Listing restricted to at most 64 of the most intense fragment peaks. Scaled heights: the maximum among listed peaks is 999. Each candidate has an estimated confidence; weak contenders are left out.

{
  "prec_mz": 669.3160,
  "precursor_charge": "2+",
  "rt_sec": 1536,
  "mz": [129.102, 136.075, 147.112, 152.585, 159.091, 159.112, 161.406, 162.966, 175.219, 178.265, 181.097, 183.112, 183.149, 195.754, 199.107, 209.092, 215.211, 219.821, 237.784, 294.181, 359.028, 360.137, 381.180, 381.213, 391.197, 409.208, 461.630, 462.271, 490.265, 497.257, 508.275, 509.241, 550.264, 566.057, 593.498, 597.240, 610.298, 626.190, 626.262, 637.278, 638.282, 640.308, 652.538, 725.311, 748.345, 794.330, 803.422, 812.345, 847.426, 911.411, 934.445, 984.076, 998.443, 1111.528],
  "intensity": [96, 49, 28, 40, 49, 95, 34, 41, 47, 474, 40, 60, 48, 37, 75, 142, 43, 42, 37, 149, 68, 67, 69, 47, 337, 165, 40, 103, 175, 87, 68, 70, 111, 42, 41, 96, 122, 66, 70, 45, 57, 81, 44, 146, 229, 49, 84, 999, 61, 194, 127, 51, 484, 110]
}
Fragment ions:
y1 +K 147.112
y3 +M(+15.99)S 381.180
y4 +Q 509.241
y5 +E 638.282
y6 +S 725.311
y7 +S 812.345
y8 +V 911.411
y9 +S 998.443
y10 +I 1111.528
y1-H2O 129.102
y7-CH4SO 748.345
y7-H2O 794.330
y9-CH4SO 934.445
b2-H2O 209.092
b4-H2O 409.208
b5-H2O 508.275
a2 199.107
Candidate sequences:
- EPISVSSEQM(+15.99)SK 99%
Modified residues: oxidation on M10 | Error: -0.4 ppm | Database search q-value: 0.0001 | From protein: Carbonic anhydrase (CA2, A0A096NDF1) | Residues: 213-224 | Residues the ladder does not order: E1-P2, M10-S11

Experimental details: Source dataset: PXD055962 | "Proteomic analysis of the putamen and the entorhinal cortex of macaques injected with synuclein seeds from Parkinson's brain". Experimental condition: organism: Papio (baboon). Digestion of the proteins employed trypsin. Instrument: Orbitrap Fusion Lumos; fragmentation: HCD.